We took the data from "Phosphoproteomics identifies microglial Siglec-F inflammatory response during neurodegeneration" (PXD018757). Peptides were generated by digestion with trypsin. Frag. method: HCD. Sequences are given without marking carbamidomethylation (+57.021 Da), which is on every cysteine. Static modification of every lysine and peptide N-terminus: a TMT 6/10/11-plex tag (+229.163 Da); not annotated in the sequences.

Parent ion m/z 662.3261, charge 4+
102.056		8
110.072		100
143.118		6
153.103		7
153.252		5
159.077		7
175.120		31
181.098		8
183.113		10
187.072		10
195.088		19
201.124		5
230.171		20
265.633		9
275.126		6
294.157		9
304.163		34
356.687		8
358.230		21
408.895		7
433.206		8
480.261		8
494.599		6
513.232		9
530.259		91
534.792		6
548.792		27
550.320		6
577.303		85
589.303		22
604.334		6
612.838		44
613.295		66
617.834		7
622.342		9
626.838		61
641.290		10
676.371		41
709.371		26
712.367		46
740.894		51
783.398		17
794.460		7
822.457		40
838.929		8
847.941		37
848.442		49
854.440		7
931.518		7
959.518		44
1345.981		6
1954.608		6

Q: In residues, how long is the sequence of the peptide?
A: It has 21 residues.

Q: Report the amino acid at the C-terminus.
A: R = arginine.

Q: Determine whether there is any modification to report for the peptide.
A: Yes, this peptide carries phosphorylation on T17.

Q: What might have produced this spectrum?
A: QYTSIHHGVVEVDAAVT(+79.97)PEER (0.99)

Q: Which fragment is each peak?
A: immonium E 102.056 | immonium H 110.072 | int(DA-CO) 159.077 | y1 175.120 | int(SI-H2O) 183.113 | int(DA) 187.072 | int(HG) 195.088 | int(SI) 201.124 | cleaved tag 230.171 | y4(2+) 265.633 | int(HH) 275.126 | int(HGV) 294.157 | y2 304.163 | y6-H3PO4(2+) 356.687 | b1 358.230 | y3 433.206 | b6(2+) 480.261 | y4-NH3 513.232 | y4 530.259 | b7(2+) 548.792 | b8(2+) 577.303 | b14(3+) 589.303 | b3-H2O 604.334 | y5-H3PO4 613.295 | b9-H2O(2+) 617.834 | b3 622.342 | b9(2+) 626.838 | b10(2+) 676.371 | b4 709.371 | y6-H3PO4 712.367 | b11(2+) 740.894 | y7-H3PO4 783.398 | a5 794.460 | b5 822.457 | b13-H2O(2+) 838.929 | b13(2+) 847.941 | b13(2+) 13C 848.442 | y8-H3PO4 854.440 | a6 931.518 | b6 959.518